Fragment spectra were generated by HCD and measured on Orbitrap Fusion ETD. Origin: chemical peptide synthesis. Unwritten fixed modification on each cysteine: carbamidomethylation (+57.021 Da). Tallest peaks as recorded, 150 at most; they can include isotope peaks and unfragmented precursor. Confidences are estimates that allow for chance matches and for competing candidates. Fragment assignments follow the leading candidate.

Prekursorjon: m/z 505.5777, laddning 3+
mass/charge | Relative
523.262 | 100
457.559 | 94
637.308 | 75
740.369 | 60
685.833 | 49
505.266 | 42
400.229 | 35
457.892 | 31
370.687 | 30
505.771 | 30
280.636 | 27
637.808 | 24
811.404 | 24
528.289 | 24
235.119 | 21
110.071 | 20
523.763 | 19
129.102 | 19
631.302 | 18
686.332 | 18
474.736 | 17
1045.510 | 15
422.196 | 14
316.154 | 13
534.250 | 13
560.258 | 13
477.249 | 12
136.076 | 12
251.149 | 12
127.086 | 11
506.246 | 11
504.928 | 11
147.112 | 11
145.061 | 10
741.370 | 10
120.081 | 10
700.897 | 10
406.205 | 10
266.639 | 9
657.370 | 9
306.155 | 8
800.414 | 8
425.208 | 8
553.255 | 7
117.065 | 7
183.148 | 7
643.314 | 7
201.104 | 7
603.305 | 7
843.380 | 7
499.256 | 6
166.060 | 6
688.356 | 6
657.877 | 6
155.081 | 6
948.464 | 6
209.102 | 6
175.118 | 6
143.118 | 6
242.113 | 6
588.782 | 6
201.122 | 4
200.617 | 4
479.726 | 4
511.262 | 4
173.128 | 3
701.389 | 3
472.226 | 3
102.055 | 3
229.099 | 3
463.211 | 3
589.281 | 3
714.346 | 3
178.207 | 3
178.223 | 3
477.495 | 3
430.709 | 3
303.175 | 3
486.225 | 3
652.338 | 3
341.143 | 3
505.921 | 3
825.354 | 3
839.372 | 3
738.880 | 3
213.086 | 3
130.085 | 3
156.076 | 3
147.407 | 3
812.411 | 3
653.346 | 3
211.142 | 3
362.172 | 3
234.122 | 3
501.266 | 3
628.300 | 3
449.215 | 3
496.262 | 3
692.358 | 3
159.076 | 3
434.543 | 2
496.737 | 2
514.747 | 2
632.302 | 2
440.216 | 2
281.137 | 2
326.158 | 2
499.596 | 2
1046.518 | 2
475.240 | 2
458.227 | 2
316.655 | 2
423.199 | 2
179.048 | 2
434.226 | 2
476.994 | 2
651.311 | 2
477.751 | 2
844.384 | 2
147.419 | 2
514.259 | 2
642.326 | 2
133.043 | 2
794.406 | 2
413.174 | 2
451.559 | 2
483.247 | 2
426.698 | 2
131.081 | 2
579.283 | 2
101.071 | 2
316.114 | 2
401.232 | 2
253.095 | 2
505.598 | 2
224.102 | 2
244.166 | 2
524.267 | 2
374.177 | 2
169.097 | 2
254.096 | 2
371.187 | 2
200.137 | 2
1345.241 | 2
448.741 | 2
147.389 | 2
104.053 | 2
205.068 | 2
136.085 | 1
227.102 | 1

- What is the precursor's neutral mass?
  Evaluating 3 × (m/z − 1.00728) gives 1513.711 Da.

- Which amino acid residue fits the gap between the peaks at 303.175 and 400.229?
  A difference of 97.054 is observed; it matches proline (P), residue mass 97.053.

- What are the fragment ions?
  175.12 [y1] | 303.18 [y3] | 400.23 [y4] | 200.62 [y4(2+)] | 528.29 [y5] | 643.31 [y6] | 740.37 [y7] | 370.69 [y7(2+)] | 811.40 [y8] | 406.21 [y8(2+)] | 948.46 [y9] | 474.74 [y9(2+)] | 1045.51 [y10] | 523.26 [y10(2+)] | 588.78 [y11(2+)] | 637.31 [y12(2+)] | 425.21 [y12(3+)] | 685.83 [y13(2+)] | 457.56 [y13(3+)] | 714.35 [y14(2+)] | 145.06 [b2] | 242.11 [b3] | 511.26 [y5-NH3] | 362.17 [y7-NH3(2+)] | 514.26 [y10-H2O(2+)] | 514.75 [y10-NH3(2+)] | 628.30 [y12-H2O(2+)] | 224.10 [b3-H2O] | 117.07 [a2] | 127.09 [internal-GP-CO] | 155.08 [internal-GP] | 169.10 [internal-AP] | 201.10 [internal-PM-CO] | 209.10 [internal-HA] | 213.09 [internal-PD] | 229.10 [internal-PM] | 235.12 [internal-PH] | 306.16 [internal-PHA] | 326.16 [internal-PPM] | 341.14 [internal-PDQ] | 423.20 [internal-PPMP] | 463.21 [internal-PMPH] | 534.25 [internal-PMPHA] | 560.26 [internal-PPMPH] | 631.30 [internal-PPMPHA] | 101.07 [imm. Q] | 104.05 [imm. M] | 110.07 [imm. H] | 371.19 [y7(2+) 13C] | 401.23 [y4 13C] | 457.89 [y13(3+) 13C] | 458.23 [y13(3+) 13C2] | 475.24 [y9(2+) 13C] | 523.76 [y10(2+) 13C] | 524.27 [y10(2+) 13C2] | 589.28 [y11(2+) 13C] | 632.30 [internal-PPMPHA 13C] | 637.81 [y12(2+) 13C] | 686.33 [y13(2+) 13C] | 741.37 [y7 13C] | 812.41 [y8 13C] | 1046.52 [y10 13C]

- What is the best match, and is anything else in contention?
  {"SGPPMPHAPDQPGAR": 0.99}